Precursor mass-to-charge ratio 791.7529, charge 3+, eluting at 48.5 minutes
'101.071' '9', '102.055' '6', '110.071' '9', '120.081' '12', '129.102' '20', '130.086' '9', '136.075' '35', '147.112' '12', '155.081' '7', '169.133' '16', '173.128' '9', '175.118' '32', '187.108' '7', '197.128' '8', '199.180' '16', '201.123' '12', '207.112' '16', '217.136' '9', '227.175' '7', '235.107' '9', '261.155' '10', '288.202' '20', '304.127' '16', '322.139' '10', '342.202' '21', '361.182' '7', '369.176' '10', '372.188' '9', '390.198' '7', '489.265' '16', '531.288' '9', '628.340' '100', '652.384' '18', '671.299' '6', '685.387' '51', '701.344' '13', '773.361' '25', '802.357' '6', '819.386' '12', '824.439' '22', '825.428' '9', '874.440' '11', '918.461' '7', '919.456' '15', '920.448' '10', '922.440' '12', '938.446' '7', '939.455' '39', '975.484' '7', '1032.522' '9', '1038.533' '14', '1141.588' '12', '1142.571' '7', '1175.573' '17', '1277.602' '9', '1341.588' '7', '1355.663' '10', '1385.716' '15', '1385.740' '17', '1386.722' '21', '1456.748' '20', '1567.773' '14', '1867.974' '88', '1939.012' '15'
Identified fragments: {"175.118": "y1 +R", "288.202": "y2 +I", "652.384": "y6", "824.439": "y8 +GD", "939.455": "y9 +N(+0.98)", "1038.533": "y10 +V", "1175.573": "y11 +H", "1385.740": "y13 +PL", "1456.748": "y14 +A", "1867.974": "y18", "1939.012": "y19 +A", "235.107": "b2 +AY", "322.139": "b3 +S", "918.461": "b19(2+)", "922.440": "y9-17", "1567.773": "y15-17", "304.127": "b3-18", "207.112": "a2", "173.128": "SL-28 internal", "187.108": "SV internal", "201.123": "SL internal", "101.071": "Q immonium", "110.071": "H immonium", "136.075": "Y immonium"}
Likeliest peptide: AYSLAPSVQAPLHVN(+0.98)GDGGIHIR
Confidence: very likely, 90%
Other possibilities: none found
Modifications: deamidation on N15
Molecular formula: C105H165N31O32
Calculated monoisotopic mass: 2372.2237 Da
Mass error: +5.5 ppm
Cleavages seen: 14 of 22
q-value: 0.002
Protein: Sorbin and SH3 domain containing 1 (Sorbs1, A0A5F8MPJ2)
Organism: Mus musculus
Order not shown by the fragments: A1-Y2, P6-Q9, P11-L12, G16-D17, I20-H21

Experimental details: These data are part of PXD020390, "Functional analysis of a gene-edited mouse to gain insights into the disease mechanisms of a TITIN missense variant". organism=Mus musculus. Conditions of this sample: material: heart. Proteolysis was carried out with trypsin. Instrument | Q Exactive.